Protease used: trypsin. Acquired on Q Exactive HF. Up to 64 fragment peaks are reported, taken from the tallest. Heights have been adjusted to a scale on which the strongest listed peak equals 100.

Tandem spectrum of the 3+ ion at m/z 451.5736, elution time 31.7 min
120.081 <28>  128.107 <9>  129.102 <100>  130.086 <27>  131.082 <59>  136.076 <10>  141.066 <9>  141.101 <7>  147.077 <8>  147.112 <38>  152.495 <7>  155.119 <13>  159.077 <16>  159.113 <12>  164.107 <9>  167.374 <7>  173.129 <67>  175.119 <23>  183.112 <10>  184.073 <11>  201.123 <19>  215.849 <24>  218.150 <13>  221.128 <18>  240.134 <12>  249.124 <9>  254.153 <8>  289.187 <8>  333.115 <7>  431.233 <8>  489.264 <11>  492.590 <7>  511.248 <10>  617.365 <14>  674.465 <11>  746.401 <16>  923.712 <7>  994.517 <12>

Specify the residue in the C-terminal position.
Lysine, i.e. K.

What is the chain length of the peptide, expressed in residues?
13 residues long.

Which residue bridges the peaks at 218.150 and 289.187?
For a gap of 71.037, the match is alanine (A), with residue mass 71.037.

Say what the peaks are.
y(1)+	147.112
y(2)+	218.150
y(3)+	289.187
y(5)+	489.264
y(6)+	617.365
y(7)+	746.401
y(9)+	994.517
b(2)+	159.077
y(1)-H2O+	129.102
y(1)-NH3+	130.086
y(2)-NH3+	201.123
b(2)-H2O+	141.066
a(2)+	131.082
F immonium	120.081

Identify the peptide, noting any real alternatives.
  SATVTFEKEAAAK (0.99)

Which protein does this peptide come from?
Inositol oxygenase 1 (An16g05020, A0A254U462, Aspergillus niger), residues 48 to 60; the same sequence is also encoded elsewhere (other genes: 5).

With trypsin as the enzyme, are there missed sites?
Uncut after K8; total 1.

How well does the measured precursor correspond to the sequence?
The m/z calculates to 451.5734, so the error is +0.5 ppm.

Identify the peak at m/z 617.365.
Ion: y(6)+. m/z: 617.365. Corresponds to the last 6 residues (KEAAAK), charge 1+.